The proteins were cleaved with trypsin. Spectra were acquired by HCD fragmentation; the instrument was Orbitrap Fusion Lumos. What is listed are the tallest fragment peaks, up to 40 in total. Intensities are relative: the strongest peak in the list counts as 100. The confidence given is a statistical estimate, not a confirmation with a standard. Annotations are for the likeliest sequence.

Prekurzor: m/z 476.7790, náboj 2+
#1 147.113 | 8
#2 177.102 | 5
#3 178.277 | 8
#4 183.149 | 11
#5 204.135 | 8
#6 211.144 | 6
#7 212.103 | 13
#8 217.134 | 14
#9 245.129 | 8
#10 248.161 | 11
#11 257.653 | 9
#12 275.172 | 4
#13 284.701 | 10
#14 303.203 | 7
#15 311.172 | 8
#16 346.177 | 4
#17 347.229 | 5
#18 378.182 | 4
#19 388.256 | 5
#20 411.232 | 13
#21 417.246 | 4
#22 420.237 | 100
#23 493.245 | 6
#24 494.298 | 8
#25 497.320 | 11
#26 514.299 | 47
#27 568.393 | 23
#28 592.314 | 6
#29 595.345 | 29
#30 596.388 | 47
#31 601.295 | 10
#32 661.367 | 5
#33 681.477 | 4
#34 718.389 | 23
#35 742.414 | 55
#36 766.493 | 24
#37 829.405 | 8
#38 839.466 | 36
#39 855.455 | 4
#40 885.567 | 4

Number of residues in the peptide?
8 amino acid residues.

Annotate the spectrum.
420.237  y7++
742.414  y6
839.466  y7
595.345  y5
217.134  PF-CO internal
411.232  y7-H2O++
183.149  a2
248.161  y2
147.113  y1
245.129  PF internal
494.298  y4
211.144  b2
592.314  PFTFV internal
493.245  PFTF internal
347.229  y3
346.177  PFT internal

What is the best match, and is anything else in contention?
LPFTFVTK
ID confidence: 0.99
Close rivals: none found
Further peaks fit a co-eluting peptide: AIRVGVIGFPNVGK (3+, m/z 476.29): y2 204.135, y3 303.203, y4 417.246, b5 497.320, y5 514.299, b6 596.388, y6 661.367, y7 718.389, b8 766.493